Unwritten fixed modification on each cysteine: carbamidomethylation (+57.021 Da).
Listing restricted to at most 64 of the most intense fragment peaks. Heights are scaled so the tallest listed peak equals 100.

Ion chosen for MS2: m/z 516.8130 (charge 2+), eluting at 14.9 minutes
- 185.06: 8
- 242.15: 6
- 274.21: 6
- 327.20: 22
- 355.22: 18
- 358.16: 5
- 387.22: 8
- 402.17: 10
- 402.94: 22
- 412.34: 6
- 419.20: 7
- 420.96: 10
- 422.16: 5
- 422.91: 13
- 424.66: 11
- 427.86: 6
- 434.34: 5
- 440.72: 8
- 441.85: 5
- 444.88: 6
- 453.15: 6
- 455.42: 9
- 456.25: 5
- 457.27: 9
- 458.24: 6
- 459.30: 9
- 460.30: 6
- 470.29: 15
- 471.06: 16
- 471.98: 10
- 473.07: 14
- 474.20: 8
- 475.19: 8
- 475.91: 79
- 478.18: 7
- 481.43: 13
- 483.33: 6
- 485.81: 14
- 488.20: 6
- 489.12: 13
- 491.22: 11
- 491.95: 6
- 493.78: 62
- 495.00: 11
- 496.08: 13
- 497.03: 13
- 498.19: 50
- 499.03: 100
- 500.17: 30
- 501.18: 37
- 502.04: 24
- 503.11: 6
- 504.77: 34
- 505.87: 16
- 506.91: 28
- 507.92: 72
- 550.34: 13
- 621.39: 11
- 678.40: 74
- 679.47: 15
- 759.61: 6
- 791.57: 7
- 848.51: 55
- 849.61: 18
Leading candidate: AIGIGAYLVR
Posterior probability: 85%
Runners-up: ALGIGAYLVR, probability 15%
Molecular formula: C48H81N13O12; Monoisotopic mass: 1031.6128 Da; Precursor error: -1.3 ppm; Share of listed intensity explained: 32%; Bonds covered: 8 of 9; Measured neutral mass: 1031.611 Da; Residues the ladder does not order: V9-R10
Peak labels under the best match: 185.06 [b2+], 242.15 [b3+], 274.21 [y2+], 327.20 [a4+], 355.22 [b4+], 387.22 [y3+], 412.34 [b5+], 424.66 [y8++], 481.43 [y9++], 483.33 [b6+], 507.92 [p-H2O++], 550.34 [y4+], 621.39 [y5+], 678.40 [y6+], 679.47 [y6+ isotope], 759.61 [b8+], 791.57 [y7+], 848.51 [y8+], 849.61 [y8+ isotope]

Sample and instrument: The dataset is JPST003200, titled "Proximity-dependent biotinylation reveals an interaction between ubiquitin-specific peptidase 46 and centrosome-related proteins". The material is from Mus musculus. Recorded for this sample: strain: Neuro2a; material: cells; treatment: biotin; extract: streptavidin pull-down, SDS-PAGE gel slice, in-gel trypsin digest; method: nanoLC C18, LTQ-Orbitrap Velos Pro, data-dependent CID. Digestion of the proteins employed trypsin. The fragment scans are low resolution (about ±0.5 m/z).